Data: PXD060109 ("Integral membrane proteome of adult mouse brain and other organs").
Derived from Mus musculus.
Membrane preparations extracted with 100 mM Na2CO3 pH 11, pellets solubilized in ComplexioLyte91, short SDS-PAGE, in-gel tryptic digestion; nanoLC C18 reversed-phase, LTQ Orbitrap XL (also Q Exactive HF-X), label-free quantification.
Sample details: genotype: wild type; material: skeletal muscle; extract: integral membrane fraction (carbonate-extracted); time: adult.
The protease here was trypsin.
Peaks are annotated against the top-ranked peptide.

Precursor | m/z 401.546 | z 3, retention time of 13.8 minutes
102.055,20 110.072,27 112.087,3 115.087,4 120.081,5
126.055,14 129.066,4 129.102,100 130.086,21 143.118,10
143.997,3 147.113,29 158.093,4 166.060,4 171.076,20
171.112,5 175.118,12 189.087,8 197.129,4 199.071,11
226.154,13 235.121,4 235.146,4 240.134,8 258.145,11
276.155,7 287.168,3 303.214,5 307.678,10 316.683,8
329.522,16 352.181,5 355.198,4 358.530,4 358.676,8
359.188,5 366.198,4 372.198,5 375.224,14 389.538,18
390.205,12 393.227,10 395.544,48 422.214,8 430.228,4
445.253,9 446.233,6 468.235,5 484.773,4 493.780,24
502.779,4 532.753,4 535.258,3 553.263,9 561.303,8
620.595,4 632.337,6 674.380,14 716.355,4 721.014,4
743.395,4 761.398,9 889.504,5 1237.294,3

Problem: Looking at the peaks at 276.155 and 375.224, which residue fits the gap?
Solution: Measured gap 99.069 versus residue mass 99.068: a match to valine (V).

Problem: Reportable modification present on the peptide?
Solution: None to report.

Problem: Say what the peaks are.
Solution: 147.113 -> y1, 276.155 -> y2, 375.224 -> y3, 316.683 -> y5^2, 761.398 -> y6, 889.504 -> y7, 445.253 -> y7^2, 493.780 -> y8^2, 329.522 -> y8^3, 358.530 -> y9^3, 129.102 -> y1-H2O, 130.086 -> y1-NH3, 258.145 -> y2-H2O, 307.678 -> y5-H2O^2, 743.395 -> y6-H2O, 372.198 -> y6-H2O^2, 484.773 -> y8-H2O^2, 199.071 -> b2-H2O, 553.263 -> b5-H2O, 102.055 -> a1, 189.087 -> a2, 395.544 -> precursor-H2O^3, 355.198 -> int(PKE)

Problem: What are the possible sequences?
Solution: ESPKEEKVEK (0.99)